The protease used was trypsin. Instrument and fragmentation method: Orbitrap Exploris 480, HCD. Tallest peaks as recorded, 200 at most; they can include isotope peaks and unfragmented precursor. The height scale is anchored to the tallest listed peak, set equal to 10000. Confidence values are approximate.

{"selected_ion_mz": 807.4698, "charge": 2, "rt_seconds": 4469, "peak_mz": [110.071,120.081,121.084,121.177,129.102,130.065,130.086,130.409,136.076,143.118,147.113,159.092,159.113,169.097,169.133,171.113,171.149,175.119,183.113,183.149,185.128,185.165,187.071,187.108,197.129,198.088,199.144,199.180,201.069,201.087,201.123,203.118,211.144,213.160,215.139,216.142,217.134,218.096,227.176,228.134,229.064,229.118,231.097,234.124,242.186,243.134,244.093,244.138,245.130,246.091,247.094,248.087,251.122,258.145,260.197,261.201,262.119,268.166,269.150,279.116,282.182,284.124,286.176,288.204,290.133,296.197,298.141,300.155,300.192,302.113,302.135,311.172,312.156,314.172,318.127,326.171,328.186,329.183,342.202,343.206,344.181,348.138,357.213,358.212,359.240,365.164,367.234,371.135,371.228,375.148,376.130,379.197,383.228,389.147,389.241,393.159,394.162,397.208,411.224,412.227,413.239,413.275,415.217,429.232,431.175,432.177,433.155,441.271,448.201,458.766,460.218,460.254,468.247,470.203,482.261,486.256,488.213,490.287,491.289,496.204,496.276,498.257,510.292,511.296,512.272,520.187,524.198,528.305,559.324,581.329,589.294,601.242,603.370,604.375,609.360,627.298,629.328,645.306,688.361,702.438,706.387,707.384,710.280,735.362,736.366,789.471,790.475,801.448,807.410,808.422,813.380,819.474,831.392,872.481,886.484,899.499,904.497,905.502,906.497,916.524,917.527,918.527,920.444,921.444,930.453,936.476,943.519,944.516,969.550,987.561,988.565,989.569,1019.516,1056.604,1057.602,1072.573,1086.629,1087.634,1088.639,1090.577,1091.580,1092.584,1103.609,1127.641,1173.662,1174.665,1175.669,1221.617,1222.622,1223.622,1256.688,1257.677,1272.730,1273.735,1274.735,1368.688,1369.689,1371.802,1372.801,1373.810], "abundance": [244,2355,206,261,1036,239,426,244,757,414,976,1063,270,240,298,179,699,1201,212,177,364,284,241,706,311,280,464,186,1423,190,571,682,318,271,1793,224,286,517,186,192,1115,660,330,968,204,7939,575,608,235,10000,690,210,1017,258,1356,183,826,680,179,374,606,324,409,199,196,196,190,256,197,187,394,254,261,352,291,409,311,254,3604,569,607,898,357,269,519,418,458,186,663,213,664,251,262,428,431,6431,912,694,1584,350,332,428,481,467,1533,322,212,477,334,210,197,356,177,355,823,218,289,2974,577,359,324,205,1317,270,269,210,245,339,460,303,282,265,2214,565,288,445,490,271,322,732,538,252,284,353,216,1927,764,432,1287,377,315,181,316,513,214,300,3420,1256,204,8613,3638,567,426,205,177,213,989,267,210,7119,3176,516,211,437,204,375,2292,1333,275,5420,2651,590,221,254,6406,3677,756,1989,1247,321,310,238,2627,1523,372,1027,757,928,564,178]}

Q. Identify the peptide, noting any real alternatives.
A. IEVVSVAPLFAEAIR
ID confidence: 99%

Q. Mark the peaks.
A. F immonium at 120.081 | F immonium M+1 at 121.084 | y1 at 175.119 | a2 at 215.139 | a2 M+1 at 216.142 | b2 at 243.134 | b2 M+1 at 244.138 | internal SVA at 258.145 | internal VAP at 268.166 | internal APL at 282.182 | internal VVS at 286.176 | y2 at 288.204 | internal EAI at 314.172 | internal EVV at 328.186 | b3 at 342.202 | b3 M+1 at 343.206 | internal VSVA at 357.213 | internal PLF at 358.212 | y3 at 359.240 | a4 at 413.275 | internal EVVS at 415.217 | b4 at 441.271 | y8^2 at 458.766 | b5-H2O at 510.292 | b5-H2O M+1 at 511.296 | b5 at 528.305 | y5 at 559.324 | b6-H2O at 609.360 | internal PLFAEA at 629.328 | y6 at 706.387 | y6 M+1 at 707.384 | y7 at 819.474 | y8-NH3 at 899.499 | y8 at 916.524 | y8 M+1 at 917.527 | y8 M+2 at 918.527 | y9-H2O at 969.550 | y9 at 987.561 | y9 M+1 at 988.565 | y9 M+2 at 989.569 | y10 at 1086.629 | y10 M+1 at 1087.634 | y10 M+2 at 1088.639 | y11 at 1173.662 | y11 M+1 at 1174.665 | y11 M+2 at 1175.669 | y12 at 1272.730 | y12 M+1 at 1273.735 | y12 M+2 at 1274.735 | y13 at 1371.802 | y13 M+1 at 1372.801 | y13 M+2 at 1373.810
Likely also present: MNFMWDSVITELK/2 at m/z 807.39, with y1 at 147.113 | b2 at 246.091 | y2 at 260.197 | y3 at 389.241 | b3 at 393.159 | y4 at 490.287 | b4 at 524.198 | y5 at 603.370 | y6 at 702.438 | b5 at 710.280 | y7 at 789.471 | y8 at 904.497 | y9 at 1090.577 | y10 at 1221.617 | y11 at 1368.688